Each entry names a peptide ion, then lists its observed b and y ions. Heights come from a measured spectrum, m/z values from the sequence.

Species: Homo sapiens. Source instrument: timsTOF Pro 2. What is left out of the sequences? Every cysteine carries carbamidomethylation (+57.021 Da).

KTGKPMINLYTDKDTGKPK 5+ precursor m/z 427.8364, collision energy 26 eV
244.166 = 551 = y(2)
429.282 = 475 = y(4)
444.743 = 730 = y(8) 2+
492.289 = 751 = b(9) 2+
495.267 = 999 = y(9) 2+
530.330 = 262 = y(5)
643.360 = 441 = b(6)
645.357 = 992 = y(6)
773.452 = 448 = y(7)
870.487 = 462 = b(8)
888.479 = 427 = y(8)
983.571 = 351 = b(9)
989.526 = 544 = y(9)

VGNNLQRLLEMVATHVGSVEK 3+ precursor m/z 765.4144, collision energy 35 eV
375.224 = 433 = y(3)
378.206 = 379 = y(7) 2+
448.259 = 462 = b(8) 2+
464.248 = 999 = y(9) 2+
504.801 = 545 = b(9) 2+
513.783 = 383 = y(10) 2+
519.277 = 458 = y(5)
569.322 = 641 = b(10) 2+
579.303 = 516 = y(11) 2+
618.346 = 246 = y(6)
634.843 = 520 = b(11) 2+
643.824 = 150 = y(12) 2+
684.377 = 166 = b(12) 2+
719.895 = 583 = b(13) 2+
755.405 = 300 = y(7)
770.419 = 320 = b(14) 2+
782.427 = 308 = b(7)
834.959 = 246 = y(15) 2+
838.949 = 354 = b(15) 2+
856.452 = 408 = y(8)
888.483 = 308 = b(16) 2+
895.511 = 254 = b(8)
916.994 = 304 = b(17) 2+
927.489 = 404 = y(9)
955.530 = 437 = y(17) 2+
1008.595 = 300 = b(9)
1012.552 = 354 = y(18) 2+
1026.558 = 558 = y(10)
1069.573 = 287 = y(19) 2+
1098.084 = 433 = y(20) 2+
1137.637 = 237 = b(10)
1157.598 = 320 = y(11)
1268.678 = 229 = b(11)
1399.725 = 133 = y(13)

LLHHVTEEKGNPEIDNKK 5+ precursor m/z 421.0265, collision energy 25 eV
364.234 = 999 = b(3)
389.251 = 653 = y(3)
501.293 = 480 = b(4)
504.278 = 461 = y(4)
617.362 = 672 = y(5)
629.831 = 672 = b(11) 2+
678.357 = 980 = b(12) 2+
746.404 = 461 = y(6)
799.420 = 547 = b(14) 2+
800.912 = 720 = y(14) 2+
830.452 = 913 = b(7)
843.457 = 480 = y(7)
1014.521 = 355 = y(9)
1142.616 = 471 = y(10)